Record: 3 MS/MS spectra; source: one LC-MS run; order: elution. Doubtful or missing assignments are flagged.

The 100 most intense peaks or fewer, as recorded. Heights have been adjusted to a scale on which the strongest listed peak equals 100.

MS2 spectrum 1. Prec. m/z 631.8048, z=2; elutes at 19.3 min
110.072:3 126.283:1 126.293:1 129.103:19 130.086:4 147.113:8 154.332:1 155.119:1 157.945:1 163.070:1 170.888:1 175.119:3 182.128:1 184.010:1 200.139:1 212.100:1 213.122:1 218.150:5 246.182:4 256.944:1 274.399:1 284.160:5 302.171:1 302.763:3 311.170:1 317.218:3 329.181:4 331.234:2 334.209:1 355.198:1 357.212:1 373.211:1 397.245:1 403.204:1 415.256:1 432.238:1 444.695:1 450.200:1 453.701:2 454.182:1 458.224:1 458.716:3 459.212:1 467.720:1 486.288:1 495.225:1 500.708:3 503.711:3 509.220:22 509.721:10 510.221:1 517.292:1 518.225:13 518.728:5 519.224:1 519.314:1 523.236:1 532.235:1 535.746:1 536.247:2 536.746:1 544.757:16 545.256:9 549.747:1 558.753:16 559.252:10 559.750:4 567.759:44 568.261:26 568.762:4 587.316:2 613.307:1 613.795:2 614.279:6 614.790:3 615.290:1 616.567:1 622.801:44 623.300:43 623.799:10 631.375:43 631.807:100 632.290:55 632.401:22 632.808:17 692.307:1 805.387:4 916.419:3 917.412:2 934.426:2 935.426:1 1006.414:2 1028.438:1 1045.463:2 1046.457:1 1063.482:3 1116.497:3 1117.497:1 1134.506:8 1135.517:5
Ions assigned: nothing assigned
First choice: no peptide assigned

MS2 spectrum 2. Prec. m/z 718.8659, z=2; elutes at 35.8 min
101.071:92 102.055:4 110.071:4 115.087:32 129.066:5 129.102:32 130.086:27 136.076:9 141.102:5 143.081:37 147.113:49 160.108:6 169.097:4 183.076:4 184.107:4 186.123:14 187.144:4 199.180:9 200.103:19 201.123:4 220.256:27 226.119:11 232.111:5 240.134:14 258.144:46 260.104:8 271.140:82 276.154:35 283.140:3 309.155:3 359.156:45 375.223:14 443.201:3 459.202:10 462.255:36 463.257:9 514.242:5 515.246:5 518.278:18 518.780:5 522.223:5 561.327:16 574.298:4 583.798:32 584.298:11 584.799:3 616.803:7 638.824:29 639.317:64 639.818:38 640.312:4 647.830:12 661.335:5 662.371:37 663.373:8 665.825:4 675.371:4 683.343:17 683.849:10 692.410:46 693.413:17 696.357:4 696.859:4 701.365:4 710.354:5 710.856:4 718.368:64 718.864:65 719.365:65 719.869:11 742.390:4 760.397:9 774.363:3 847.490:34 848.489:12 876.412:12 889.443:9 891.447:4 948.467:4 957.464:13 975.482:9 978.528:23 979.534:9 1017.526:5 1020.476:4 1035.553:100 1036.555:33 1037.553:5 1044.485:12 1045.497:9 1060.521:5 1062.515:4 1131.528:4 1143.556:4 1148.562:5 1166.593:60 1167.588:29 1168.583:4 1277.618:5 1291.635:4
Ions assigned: {"147.113": "y1", "276.154": "y2", "375.223": "y3", "462.255": "y4", "561.327": "y5", "662.371": "y6", "847.490": "y7", "978.528": "y8", "1035.553": "y9", "518.278": "y9++", "1166.593": "y10", "583.798": "y10++", "647.830": "y11++", "683.343": "y12++", "143.081": "b2", "271.140": "b3", "459.202": "b5", "876.412": "b8", "975.482": "b9", "1062.515": "b10", "129.102": "y1-H2O", "130.086": "y1-NH3", "258.144": "y2-H2O", "1017.526": "y9-H2O", "1148.562": "y10-H2O", "1277.618": "y11-NH3", "638.824": "y11-H2O++", "639.317": "y11-NH3++", "957.464": "b9-H2O", "1044.485": "b10-H2O", "1143.556": "b11-H2O", "115.087": "a2", "710.354": "precursor-NH3++", "718.864": "precursor++", "200.103": "int(AQ)", "201.123": "int(TV)", "101.071": "Imm-Q", "102.055": "Imm-E", "463.257": "y4 M+1", "518.780": "y9++ M+1", "584.298": "y10++ M+1", "584.799": "y10++ M+2", "639.818": "y11-NH3++ M+1", "663.373": "y6 M+1", "683.849": "y12++ M+1", "710.856": "precursor-NH3++ M+1", "719.365": "precursor++ M+1", "719.869": "precursor++ M+2", "848.489": "y7 M+1", "979.534": "y8 M+1", "1036.555": "y9 M+1", "1037.553": "y9 M+2", "1045.497": "b10-H2O M+1", "1167.588": "y10 M+1", "1168.583": "y10 M+2"}
First choice: AAQMGMK(cam)TVSVEK (confidence 75%)

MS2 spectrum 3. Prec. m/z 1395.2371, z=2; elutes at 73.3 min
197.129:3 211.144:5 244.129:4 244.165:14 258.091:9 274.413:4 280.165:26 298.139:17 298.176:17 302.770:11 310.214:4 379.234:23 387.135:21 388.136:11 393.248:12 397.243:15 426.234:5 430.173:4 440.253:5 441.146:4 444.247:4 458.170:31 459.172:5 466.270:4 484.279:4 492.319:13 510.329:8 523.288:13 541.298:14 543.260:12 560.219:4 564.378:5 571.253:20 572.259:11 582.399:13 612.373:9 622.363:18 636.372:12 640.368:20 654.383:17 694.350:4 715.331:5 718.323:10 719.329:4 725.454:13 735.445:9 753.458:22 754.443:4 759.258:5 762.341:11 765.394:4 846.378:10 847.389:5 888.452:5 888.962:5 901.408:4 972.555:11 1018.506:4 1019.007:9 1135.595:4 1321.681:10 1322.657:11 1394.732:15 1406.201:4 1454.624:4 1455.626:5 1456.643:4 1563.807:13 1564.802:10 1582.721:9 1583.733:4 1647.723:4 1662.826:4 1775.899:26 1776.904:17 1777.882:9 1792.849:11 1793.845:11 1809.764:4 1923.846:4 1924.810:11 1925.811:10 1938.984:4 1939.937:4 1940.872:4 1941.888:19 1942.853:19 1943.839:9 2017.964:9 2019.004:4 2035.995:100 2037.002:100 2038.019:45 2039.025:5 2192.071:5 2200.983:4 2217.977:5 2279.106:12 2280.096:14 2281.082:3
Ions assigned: {"244.165": "y2", "582.399": "y5", "972.555": "y8", "1135.595": "y9", "1321.681": "y10", "1563.807": "y12", "1775.899": "y14", "888.452": "y14++", "1938.984": "y15", "2035.995": "y16", "1018.506": "y16++", "2192.071": "y18", "2279.106": "y19", "211.144": "b2", "310.214": "b3", "510.329": "b5", "654.383": "b7", "753.458": "b8", "2017.964": "y16-H2O", "2019.004": "y16-NH3", "393.248": "b4-H2O", "492.319": "b5-H2O", "636.372": "b7-H2O", "735.445": "b8-H2O", "725.454": "a8", "1394.732": "precursor++", "244.129": "int(VSG)", "280.165": "int(PVT-H2O)", "298.176": "int(PVT)", "397.243": "int(PVTV)", "484.279": "int(PVTVS)", "541.298": "int(PVTVSG)", "715.331": "int(PYPDLE)", "1019.007": "y16++ M+1", "1564.802": "y12 M+1", "1776.904": "y14 M+1", "2037.002": "y16 M+1", "2038.019": "y16 M+2", "2039.025": "y16 M+3", "2280.096": "y19 M+1", "2281.082": "y19 M+2"}
First choice: IPVTVSGVPYPDLEWYFQDKPIPK selected as M+1 (confidence 99%)
Bond coverage: 14 of 23

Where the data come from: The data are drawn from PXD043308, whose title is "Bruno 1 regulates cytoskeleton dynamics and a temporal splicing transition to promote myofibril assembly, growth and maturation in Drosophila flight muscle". Sampled organism(s): Drosophila melanogaster. The study examines how the CELF family RNA-binding protein Bruno 1 (Bru1) controls myofibril assembly, growth and maturation and a developmental splicing transition in Drosophila indirect flight muscle. Whole-proteome label-free mass spectrometry compared control (w1118) and bru1 mutant (bru1M2) flight muscle at 72 h after puparium formation and in 1-day adults, with 4 biological replicates per genotype, alongside mRNA-Seq. The enzyme used for digestion was trypsin. Fragmentation: HCD; instrument: Q Exactive HF.